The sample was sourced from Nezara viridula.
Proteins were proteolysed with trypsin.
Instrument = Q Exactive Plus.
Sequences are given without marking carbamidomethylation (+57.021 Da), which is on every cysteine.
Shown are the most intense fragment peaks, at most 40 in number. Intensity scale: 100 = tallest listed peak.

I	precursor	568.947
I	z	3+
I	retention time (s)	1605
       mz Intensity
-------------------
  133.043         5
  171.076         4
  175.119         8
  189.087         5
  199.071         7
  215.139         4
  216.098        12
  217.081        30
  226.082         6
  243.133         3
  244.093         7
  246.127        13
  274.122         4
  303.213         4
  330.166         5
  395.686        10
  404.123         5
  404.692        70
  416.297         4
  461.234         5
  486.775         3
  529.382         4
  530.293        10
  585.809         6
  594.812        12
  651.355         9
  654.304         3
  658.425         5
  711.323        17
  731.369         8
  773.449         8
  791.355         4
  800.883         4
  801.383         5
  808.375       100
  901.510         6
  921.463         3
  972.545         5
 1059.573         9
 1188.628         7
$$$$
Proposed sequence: NECIESAQDELLKR 99%
Elemental formula: C69H117N21O27S
Bonds covered: 12 of 13
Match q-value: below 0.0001
From protein: Fructose-bisphosphate aldolase (NEZAVI_LOCUS7784, A0A9P0H9V5)
Protein's organism: Nezara viridula
Fragment annotation:
| m/z | ion |
|---|---|
| 594.812 | y10++ |
| 216.098 | a2 |
| 530.293 | y9++ |
| 1059.573 | y9 |
| 651.355 | y11++ |
| 773.449 | y6 |
| 175.119 | y1 |
| 731.369 | y12++ |
| 244.093 | b2 |
| 1188.628 | y10 |
| 585.809 | y10-H2O++ |
| 901.510 | y7 |
| 226.082 | b2-H2O |
| 133.043 | immonium C(cam) |
| 404.123 | b3 |
| 330.166 | internal IES |
| 972.545 | y8 |
| 658.425 | y5 |
| 416.297 | y3 |
| 529.382 | y4 |
| 303.213 | y2 |
| 486.775 | y8++ |